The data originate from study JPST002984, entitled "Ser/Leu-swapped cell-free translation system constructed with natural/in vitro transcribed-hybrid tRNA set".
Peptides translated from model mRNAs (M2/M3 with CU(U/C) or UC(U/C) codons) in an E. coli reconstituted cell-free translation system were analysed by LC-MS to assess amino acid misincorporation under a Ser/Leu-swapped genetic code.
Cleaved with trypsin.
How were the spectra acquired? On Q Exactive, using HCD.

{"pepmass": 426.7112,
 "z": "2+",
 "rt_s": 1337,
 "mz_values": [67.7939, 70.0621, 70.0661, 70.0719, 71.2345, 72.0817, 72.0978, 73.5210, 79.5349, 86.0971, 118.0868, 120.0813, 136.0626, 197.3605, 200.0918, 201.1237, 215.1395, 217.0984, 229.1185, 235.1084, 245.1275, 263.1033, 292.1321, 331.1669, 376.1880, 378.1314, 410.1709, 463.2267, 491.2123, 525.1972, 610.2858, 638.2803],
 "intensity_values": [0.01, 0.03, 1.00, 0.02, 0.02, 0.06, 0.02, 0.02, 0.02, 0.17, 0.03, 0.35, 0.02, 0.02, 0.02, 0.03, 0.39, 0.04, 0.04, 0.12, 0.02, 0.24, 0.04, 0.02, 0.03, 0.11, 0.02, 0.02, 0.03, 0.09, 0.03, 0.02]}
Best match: FDFDLPV
Certainty: 0.95
Competing matches: n/a
Modified residues: none
Elemental formula: C42H57N7O12
Theoretical neutral mass: 851.4065 Da
Error: +1.6 ppm
Matched intensity: 90%
Bonds covered: 5 of 6
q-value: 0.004
Observed mass: 851.408 Da
Ion assignments:
imm. P: 70.0661
y2: 215.1395
imm. F: 120.0813
b2: 263.1033
imm. L/I: 86.0971
a2: 235.1084
internal-DFD: 378.1314
b4: 525.1972
imm. V: 72.0817
internal-DL: 229.1185
y1: 118.0868
internal-DL-CO: 201.1237
internal-FDL: 376.1880
a5: 610.2858
internal-DFDL: 491.2123
b5: 638.2803
b3: 410.1709